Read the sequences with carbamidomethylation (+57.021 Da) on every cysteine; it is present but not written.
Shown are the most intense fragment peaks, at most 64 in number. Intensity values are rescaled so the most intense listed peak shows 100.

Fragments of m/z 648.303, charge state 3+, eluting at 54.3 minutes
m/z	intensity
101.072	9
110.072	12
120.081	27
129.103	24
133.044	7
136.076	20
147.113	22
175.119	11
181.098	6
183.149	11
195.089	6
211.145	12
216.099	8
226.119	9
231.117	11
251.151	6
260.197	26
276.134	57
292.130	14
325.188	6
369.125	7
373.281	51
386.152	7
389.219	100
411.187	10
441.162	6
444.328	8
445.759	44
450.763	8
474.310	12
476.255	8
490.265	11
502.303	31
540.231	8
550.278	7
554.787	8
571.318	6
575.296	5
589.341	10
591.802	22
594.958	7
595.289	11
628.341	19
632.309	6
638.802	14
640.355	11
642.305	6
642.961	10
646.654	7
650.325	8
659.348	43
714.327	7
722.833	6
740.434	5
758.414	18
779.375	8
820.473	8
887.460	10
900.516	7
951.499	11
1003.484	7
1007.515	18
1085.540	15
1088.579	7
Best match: CPQLQQYEMHGPEGLR
Estimated probability: 0.70
Runners-up: something unlisted (0.30)
Neutral mass: 1941.887 Da
What each peak is: {"101.072": "imm(Q)", "110.072": "imm(H)", "133.044": "a1", "136.076": "imm(Y)", "175.119": "y1", "369.125": "b3-17", "386.152": "b3", "571.318": "y5", "594.958": "y15^3", "595.289": "y15^3 13C", "628.341": "y6", "642.305": "precursor-18^3", "714.327": "y12-17^2", "722.833": "y12^2", "779.375": "y13^2"}

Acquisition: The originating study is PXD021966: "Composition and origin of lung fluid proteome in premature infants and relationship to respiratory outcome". The origin of the sample is Homo sapiens. Recorded for this sample: material: tracheal aspirate; clinical group: intubated premature infant with lung injury. Digestion of the proteins employed trypsin. The peptide ions were fragmented by HCD; the mass spectrometer was Q Exactive.